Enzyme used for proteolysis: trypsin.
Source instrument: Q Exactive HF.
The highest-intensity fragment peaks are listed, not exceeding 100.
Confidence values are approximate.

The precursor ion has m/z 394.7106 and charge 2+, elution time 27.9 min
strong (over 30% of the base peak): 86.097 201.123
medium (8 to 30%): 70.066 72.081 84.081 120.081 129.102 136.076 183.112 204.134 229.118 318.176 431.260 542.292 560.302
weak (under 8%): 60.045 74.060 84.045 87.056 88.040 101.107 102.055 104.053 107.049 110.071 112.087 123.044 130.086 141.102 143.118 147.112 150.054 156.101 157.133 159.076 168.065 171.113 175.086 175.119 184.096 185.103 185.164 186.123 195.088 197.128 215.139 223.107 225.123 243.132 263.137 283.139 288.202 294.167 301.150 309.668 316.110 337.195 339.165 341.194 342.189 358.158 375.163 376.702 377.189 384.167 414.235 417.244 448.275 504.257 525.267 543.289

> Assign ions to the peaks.
84.045: Imm-E-H2O
84.081: Imm-K-NH3
86.097: Imm-L/I
87.056: Imm-N
88.040: a1
101.107: Imm-K
102.055: Imm-E
129.102: y1-H2O
130.086: y1-NH3
147.112: y1
186.123: y2-H2O
201.123: a2
204.134: y2
215.139: int(LE-CO)
225.123: int(LE-H2O)
229.118: b2
243.132: int(LE)
301.150: y3-NH3
318.176: y3
337.195: y6(2+)
358.158: b3
414.235: y4-NH3
431.260: y4
542.292: y5-H2O
560.302: y5

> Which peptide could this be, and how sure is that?
1) DLEINGK: 99%

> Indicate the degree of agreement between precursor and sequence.
The expected m/z is 394.7111, making the error -1.2 ppm.

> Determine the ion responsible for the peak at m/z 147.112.
The ion y1 accounts for m/z 147.112: the last residue (K), charge 1+.